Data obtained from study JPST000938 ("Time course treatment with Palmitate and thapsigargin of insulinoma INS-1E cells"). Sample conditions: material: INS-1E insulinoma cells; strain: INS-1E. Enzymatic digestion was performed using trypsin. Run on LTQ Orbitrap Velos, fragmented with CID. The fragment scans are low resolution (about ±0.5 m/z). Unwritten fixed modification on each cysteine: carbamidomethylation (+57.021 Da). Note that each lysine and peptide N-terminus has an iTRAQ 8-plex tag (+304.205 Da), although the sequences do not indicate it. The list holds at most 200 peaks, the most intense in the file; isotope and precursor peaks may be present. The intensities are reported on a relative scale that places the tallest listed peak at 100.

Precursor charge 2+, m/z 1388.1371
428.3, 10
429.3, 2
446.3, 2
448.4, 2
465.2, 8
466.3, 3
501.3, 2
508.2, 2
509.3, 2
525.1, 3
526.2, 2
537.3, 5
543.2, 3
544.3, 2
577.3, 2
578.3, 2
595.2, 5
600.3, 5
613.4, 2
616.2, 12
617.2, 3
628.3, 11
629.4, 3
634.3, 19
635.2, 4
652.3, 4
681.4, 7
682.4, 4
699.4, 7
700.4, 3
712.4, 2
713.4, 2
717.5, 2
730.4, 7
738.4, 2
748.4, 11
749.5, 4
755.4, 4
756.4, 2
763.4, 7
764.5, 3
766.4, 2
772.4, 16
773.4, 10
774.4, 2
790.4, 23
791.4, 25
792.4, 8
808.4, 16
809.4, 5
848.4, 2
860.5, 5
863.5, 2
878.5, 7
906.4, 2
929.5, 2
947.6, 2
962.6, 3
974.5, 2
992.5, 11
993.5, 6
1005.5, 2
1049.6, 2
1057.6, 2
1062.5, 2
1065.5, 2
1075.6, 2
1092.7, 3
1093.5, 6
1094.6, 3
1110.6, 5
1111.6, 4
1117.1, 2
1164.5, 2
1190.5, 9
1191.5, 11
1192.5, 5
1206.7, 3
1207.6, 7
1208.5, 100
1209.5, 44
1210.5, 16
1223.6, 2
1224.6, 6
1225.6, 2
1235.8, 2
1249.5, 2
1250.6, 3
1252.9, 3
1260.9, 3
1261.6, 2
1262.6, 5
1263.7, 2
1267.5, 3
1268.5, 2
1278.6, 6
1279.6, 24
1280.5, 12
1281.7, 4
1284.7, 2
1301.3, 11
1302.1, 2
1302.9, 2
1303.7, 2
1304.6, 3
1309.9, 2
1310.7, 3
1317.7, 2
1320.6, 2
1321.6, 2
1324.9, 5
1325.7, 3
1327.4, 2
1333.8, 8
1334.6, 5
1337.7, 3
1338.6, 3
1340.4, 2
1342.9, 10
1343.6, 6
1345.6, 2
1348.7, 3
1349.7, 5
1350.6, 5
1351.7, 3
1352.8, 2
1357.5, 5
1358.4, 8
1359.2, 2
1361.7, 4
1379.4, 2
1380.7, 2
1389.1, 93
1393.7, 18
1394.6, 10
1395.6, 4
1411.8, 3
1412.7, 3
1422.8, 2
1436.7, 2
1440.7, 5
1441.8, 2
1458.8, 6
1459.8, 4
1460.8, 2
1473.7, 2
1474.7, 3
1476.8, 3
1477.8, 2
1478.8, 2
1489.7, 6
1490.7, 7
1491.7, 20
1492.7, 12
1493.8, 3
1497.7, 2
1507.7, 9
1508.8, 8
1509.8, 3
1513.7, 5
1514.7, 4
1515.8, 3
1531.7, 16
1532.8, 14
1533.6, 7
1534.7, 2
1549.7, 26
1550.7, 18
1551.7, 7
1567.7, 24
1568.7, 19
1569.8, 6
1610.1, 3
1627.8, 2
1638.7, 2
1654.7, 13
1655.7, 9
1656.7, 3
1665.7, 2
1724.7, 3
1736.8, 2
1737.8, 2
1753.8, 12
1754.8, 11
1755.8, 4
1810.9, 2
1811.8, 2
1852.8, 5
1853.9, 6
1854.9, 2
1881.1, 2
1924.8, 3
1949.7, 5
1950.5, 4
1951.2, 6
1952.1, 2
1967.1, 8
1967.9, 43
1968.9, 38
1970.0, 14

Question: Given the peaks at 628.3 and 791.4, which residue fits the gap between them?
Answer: The gap equals 163.1 and corresponds to tyrosine (Y), which has a residue mass of 163.1.

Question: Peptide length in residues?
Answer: A total of 20 residues.

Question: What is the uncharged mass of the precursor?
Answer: Multiplying (m/z − 1.00728) by 2 gives a neutral mass of 2774.260 Da.

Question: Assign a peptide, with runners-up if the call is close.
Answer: CYYSNTDAVIYVVDSCDRDR
Est. probability: 99%

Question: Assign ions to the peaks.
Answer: 428.3: y3-H2O; 446.3: y3; 465.2: b1; 466.3: b1 isotope; 600.3: a2; 628.3: b2; 629.4: b2 isotope; 763.4: a3; 790.4: y6-H2O; 791.4: b3; 792.4: b3 isotope; 808.4: y6; 809.4: y6 isotope; 878.5: b4; 992.5: b5; 993.5: b5 isotope; 1093.5: b6; 1094.6: b6 isotope; 1190.5: b7-H2O; 1191.5: b7-NH3; 1192.5: b7-NH3 isotope; 1208.5: b7; 1209.5: b7 isotope; 1262.6: b8-NH3; 1263.7: b8-NH3 isotope; 1267.5: y10-NH3; 1268.5: y10-NH3 isotope; 1279.6: b8; 1280.5: b8 isotope; 1301.3: b19 2+; 1350.6: a9; 1473.7: b10-H2O; 1474.7: b10-NH3; 1478.8: y12-H2O; 1491.7: b10; 1492.7: b10 isotope; 1549.7: y13-H2O; 1567.7: y13; 1568.7: y13 isotope; 1654.7: b11; 1655.7: b11 isotope; 1665.7: y14-NH3; 1736.8: b12-NH3; 1737.8: b12-NH3 isotope; 1753.8: b12; 1754.8: b12 isotope; 1852.8: b13; 1853.9: b13 isotope; 1967.9: b14; 1968.9: b14 isotope

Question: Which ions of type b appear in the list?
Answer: b1, b2, b3, b4, b5, b6, b7, b8, b10, b11, b12, b13, b14 and b19.

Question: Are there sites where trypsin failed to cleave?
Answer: Missed cleavage count: 1; located after R18.

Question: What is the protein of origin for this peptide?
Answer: ADP-ribosylation factor-like protein 1 (Arl1, P61212, Rattus norvegicus), residues 80 to 99.